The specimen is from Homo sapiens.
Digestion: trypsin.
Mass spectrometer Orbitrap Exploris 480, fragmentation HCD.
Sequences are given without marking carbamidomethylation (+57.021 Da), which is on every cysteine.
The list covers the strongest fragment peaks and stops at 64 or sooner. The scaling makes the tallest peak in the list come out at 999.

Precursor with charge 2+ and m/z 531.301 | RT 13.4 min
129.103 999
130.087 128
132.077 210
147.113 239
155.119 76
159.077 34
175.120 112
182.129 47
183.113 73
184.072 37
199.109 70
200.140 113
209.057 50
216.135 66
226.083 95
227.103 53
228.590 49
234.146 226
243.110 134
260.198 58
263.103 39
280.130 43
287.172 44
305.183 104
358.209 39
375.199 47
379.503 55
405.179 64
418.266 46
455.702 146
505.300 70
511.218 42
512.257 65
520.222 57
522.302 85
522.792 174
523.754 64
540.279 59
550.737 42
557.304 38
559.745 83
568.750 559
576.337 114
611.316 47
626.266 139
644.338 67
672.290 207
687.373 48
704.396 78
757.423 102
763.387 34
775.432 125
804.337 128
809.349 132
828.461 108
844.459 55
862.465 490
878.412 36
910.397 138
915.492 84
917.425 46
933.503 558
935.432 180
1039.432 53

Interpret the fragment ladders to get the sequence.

Precursor record: m/z 531.301 | charge 2+ | neutral mass 1060.587 Da.

The y series goes from the C-terminus, and its starting value is water plus a proton (19.018):
y1 147.113: +128.095 = K
y2 234.146: +87.033 = S
y3 305.183: +71.037 = A
y4 418.266: +113.083 = L/I
y5 505.300: +87.034 = S
y6 576.337: +71.037 = A
y7 704.396: +128.059 = Q
y8 775.432: +71.036 = A
y9 862.465: +87.033 = S
y10 933.503: +71.038 = A
Whole peptide (MH+) minus the last y ion: 128.09 = K

b-ion series, N-terminus onward, starting at 1.007 (a proton):
b2 200.140: +199.133 = a gap (could be A + K, in either order)
b3 287.172: +87.032 = S
b4 358.209: +71.037 = A
b6 557.304: +199.095 = a gap (could be A + Q, in either order)
b7 644.338: +87.034 = S
b8 757.423: +113.085 = L/I
b9 828.461: +71.038 = A
b10 915.492: +87.031 = S
Last b ion to whole peptide (MH+, less water): 128.09 = K

The assignment is KASAQASLASK, and calculation gives its mass as 1060.588 Da. The ladders do not distinguish L from I.

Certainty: 0.99
Annotated peaks:
y1-18	129.103
y1-17	130.087
y1	147.113
internal AS	159.077
b2-18	182.129
b2-17	183.113
b2	200.140
y2-18	216.135
y2	234.146
b3	287.172
y3	305.183
b4	358.209
y4	418.266
y5	505.300
p-18(2+)	522.302
p-17(2+)	522.792
b6-17	540.279
b6	557.304
y6	576.337
b7	644.338
y7-17	687.373
y7	704.396
b8	757.423
y8	775.432
b9	828.461
y9-18	844.459
y9	862.465
b10	915.492
y10	933.503
Probable co-eluting peptide: NQVDPETHCHAER (3+, m/z 531.57): y1 175.120, b2 243.110, y3 375.199, y4 512.257, y5 672.290, y6 809.349, y7 910.397